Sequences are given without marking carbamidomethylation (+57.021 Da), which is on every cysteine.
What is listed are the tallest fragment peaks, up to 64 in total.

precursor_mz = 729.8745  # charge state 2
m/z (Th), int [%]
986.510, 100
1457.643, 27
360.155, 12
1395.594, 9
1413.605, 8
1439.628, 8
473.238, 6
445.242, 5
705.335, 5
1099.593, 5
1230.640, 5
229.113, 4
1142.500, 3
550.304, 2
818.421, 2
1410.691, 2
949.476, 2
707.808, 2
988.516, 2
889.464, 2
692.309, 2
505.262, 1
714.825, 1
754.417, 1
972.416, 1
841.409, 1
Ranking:
1. VEMIPALEAATGEK, confident, 99%
PTMs: none
Molecular formula: C63H107N15O22S
Cleavages seen: 7 of 13
Protein match: lysine--tRNA ligase (PDIGIT_LOCUS15508, A0A9W4XSU1)
Protein positions: 402-415
Measured neutral mass: 1457.734 Da
Order taken from the database: V1-E2, E8-A9, A10-K14
Fragment annotation:
ion	m/z
b3	360.155
y9(2+)	445.242
b4	473.238
y5	505.262
y11(2+)	550.304
y7	705.335
b7	754.417
y8	818.421
y9	889.464
y10	986.510
y11	1099.593
y12	1230.640

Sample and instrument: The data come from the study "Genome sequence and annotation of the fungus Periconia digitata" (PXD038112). The sample is from Periconia digitata. Recorded for this sample: strain: Y3 (CNCM I-4278); material: mycelium. Enzyme used for proteolysis: trypsin. Spectra were acquired on timsTOF Pro.